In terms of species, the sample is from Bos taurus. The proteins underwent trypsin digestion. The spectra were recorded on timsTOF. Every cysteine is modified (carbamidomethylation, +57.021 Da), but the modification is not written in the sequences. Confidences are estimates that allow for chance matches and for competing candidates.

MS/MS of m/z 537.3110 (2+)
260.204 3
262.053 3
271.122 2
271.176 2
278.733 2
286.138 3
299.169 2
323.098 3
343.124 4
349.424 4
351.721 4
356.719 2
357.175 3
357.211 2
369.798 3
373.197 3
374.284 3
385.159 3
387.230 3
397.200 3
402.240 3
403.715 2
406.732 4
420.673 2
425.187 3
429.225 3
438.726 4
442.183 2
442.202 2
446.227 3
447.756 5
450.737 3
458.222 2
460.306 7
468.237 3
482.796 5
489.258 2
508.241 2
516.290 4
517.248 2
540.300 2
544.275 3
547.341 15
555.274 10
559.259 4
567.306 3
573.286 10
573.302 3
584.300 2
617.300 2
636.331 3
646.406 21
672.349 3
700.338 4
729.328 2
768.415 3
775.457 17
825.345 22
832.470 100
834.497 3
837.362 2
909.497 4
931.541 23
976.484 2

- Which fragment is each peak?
  a(4)	271.18
int VGE	286.14
b(4)	299.17
int AVGE	357.18
y(4)	460.31
y(5)	547.34
y(6)	646.41
y(7)	775.46
y(8)	832.47
b(10)-H2O	909.50
y(9)	931.54

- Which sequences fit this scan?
  AAVGEVSSIIK
Probability: 99%

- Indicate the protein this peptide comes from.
  ADP-ribosylation factor GTPase-activating protein 3 (ARFGAP3, Q17R07), residues 205 to 215.

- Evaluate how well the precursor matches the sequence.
  The computed m/z is 537.3137; the error is therefore -5.0 ppm.